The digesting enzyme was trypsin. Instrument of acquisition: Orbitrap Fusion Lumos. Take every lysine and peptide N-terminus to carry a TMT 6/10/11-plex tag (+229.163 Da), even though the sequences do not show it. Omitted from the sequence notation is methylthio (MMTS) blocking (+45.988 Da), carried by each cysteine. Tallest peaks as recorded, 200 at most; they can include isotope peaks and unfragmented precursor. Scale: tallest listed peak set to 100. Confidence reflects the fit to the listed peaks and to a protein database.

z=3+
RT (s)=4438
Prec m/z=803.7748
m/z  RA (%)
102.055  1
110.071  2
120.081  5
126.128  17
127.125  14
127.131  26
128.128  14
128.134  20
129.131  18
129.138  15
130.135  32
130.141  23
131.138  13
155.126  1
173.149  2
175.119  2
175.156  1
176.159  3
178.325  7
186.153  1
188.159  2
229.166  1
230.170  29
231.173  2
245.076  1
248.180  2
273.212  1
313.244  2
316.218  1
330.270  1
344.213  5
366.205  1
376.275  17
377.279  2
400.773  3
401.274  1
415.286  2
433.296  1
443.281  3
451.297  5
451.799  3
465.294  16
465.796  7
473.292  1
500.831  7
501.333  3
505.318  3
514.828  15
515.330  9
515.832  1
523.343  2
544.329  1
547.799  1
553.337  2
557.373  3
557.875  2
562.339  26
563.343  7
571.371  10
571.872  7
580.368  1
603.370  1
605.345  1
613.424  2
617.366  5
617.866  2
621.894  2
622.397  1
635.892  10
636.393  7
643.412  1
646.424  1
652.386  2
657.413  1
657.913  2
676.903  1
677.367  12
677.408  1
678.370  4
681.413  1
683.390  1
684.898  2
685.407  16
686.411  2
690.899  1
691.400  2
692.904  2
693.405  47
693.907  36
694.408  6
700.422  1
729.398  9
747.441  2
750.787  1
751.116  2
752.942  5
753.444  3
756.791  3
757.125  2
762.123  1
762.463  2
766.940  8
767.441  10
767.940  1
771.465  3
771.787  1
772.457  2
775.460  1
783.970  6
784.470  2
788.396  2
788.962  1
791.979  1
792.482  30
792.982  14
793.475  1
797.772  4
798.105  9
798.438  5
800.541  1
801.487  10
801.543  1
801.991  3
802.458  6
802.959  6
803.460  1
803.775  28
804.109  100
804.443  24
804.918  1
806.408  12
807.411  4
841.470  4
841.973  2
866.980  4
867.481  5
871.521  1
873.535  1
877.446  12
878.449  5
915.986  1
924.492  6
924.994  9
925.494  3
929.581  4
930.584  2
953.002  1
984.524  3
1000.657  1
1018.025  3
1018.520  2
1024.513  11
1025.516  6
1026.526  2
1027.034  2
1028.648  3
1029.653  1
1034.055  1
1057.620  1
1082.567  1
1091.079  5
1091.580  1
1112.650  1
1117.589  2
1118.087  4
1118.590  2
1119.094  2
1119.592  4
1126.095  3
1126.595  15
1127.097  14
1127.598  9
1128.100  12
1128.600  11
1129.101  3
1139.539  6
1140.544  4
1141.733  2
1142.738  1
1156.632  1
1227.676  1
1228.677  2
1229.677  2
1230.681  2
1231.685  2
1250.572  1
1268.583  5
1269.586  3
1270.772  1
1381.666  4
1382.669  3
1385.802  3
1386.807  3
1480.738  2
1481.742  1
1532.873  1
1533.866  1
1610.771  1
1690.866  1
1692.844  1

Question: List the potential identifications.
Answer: NVKEVLEDFAEDGEK
Match confidence: firm, 99%

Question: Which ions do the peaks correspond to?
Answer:
m/z 102.055: immonium E
m/z 120.081: immonium F
m/z 126.128: tag reporter
m/z 127.125: tag reporter
m/z 127.131: tag reporter
m/z 128.128: tag reporter
m/z 128.134: tag reporter
m/z 129.131: tag reporter
m/z 129.138: tag reporter
m/z 130.135: tag reporter
m/z 130.141: tag reporter
m/z 131.138: tag reporter
m/z 230.170: whole tag
m/z 231.173: whole tag isotope
m/z 245.076: internal-ED
m/z 316.218: a1
m/z 344.213: b1
m/z 376.275: y1
m/z 377.279: y1 isotope
m/z 400.773: b3 2+
m/z 401.274: b3 2+ isotope
m/z 415.286: a2
m/z 443.281: b2
m/z 465.294: b4 2+
m/z 465.796: b4 2+ isotope
m/z 505.318: y2
m/z 514.828: b5 2+
m/z 515.330: b5 2+ isotope
m/z 515.832: b5 2+ 2nd isotope
m/z 544.329: y3-H2O
m/z 562.339: y3
m/z 563.343: y3 isotope
m/z 571.371: b6 2+
m/z 571.872: b6 2+ isotope
m/z 635.892: b7 2+
m/z 636.393: b7 2+ isotope
m/z 677.367: y4
m/z 678.370: y4 isotope
m/z 684.898: b8-NH3 2+
m/z 693.405: b8 2+
m/z 693.907: b8 2+ isotope
m/z 694.408: b8 2+ 2nd isotope
m/z 766.940: b9 2+
m/z 767.441: b9 2+ isotope
m/z 767.940: b9 2+ 2nd isotope
m/z 788.396: y5-H2O
m/z 797.772: p-H2O 3+
m/z 798.105: p-NH3 3+
m/z 798.438: p-NH3 3+ isotope
m/z 800.541: b3
m/z 801.543: b3 isotope
m/z 803.775: p 3+
m/z 806.408: y5
m/z 807.411: y5 isotope
m/z 866.980: b11 2+
m/z 867.481: b11 2+ isotope
m/z 877.446: y6
m/z 878.449: y6 isotope
m/z 915.986: b12-NH3 2+
m/z 924.492: b12 2+
m/z 924.994: b12 2+ isotope
m/z 925.494: b12 2+ 2nd isotope
m/z 929.581: b4
m/z 930.584: b4 isotope
m/z 953.002: b13 2+
m/z 1000.657: a5
m/z 1024.513: y7
m/z 1025.516: y7 isotope
m/z 1026.526: y7 2nd isotope
m/z 1028.648: b5
m/z 1029.653: b5 isotope
m/z 1139.539: y8
m/z 1140.544: y8 isotope
m/z 1141.733: b6
m/z 1142.738: b6 isotope
m/z 1250.572: y9-H2O
m/z 1268.583: y9
m/z 1269.586: y9 isotope
m/z 1270.772: b7
m/z 1381.666: y10
m/z 1382.669: y10 isotope
m/z 1385.802: b8
m/z 1386.807: b8 isotope
m/z 1480.738: y11
m/z 1481.742: y11 isotope
m/z 1532.873: b9
m/z 1533.866: b9 isotope

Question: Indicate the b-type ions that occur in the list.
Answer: b1, b2, b3, b4, b5, b6, b7, b8, b9, b11, b12 and b13.

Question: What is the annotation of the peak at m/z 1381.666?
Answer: mz=1381.666; ion=y10; description=the last 10 residues (LEDFAEDGEK), charge 1+

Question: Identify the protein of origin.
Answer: Dynamin-like GTPase OPA1, mitochondrial (Opa1, P58281), residues 909 to 923 (other genes whose proteins hold it: 1).

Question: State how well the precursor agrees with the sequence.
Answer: The expected m/z is 803.7754, making the error -0.7 ppm.